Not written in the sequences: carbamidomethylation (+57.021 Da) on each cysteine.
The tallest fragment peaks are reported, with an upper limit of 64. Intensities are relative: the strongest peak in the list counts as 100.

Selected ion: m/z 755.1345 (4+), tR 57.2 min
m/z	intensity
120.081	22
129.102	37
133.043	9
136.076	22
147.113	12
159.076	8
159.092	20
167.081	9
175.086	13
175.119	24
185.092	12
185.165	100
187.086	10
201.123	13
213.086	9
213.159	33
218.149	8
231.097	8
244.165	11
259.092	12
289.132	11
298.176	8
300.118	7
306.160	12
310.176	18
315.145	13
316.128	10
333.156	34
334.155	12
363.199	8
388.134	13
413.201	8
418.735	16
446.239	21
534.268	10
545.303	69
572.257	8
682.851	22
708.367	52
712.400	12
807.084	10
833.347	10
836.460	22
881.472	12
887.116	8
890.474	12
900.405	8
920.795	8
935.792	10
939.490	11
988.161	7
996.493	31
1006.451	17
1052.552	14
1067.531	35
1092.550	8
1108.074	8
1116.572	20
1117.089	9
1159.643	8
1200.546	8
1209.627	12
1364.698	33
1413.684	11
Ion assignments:
133.043  immonium C(cam)
136.076  immonium Y
159.092  immonium W
167.081  PS-H2O internal
175.119  y1
185.092  PS internal
185.165  a2
201.123  SL internal
213.159  b2
231.097  EE-CO internal
259.092  EE internal
289.132  CK internal
298.176  LPS internal
315.145  WQ internal
316.128  EW internal
388.134  EEE internal
418.735  y7(2+)
534.268  y9(2+)
545.303  y5
682.851  y12(2+)
708.367  y6
836.460  y7
881.472  y15(2+)
935.792  y23(3+)
996.493  y8
1052.552  y18(2+)
1067.531  y9
1108.074  y19-NH3(2+)
1116.572  y19(2+)
1209.627  y20(2+)
1364.698  y12
1413.684  b24-NH3(2+)
Top hit: VIEEEWQQVDRQLPSLACKYPVSSR, very high, 99%
Chemical formula: C132H209N37O42S
Theoretical neutral mass: 3016.5077 Da
Cleavages seen: 12 of 24
Species: Homo sapiens
Neutral mass: 3016.509 Da

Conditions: Sample organism: Homo sapiens. Cleaved with trypsin. The technique used to fragment the peptides was HCD.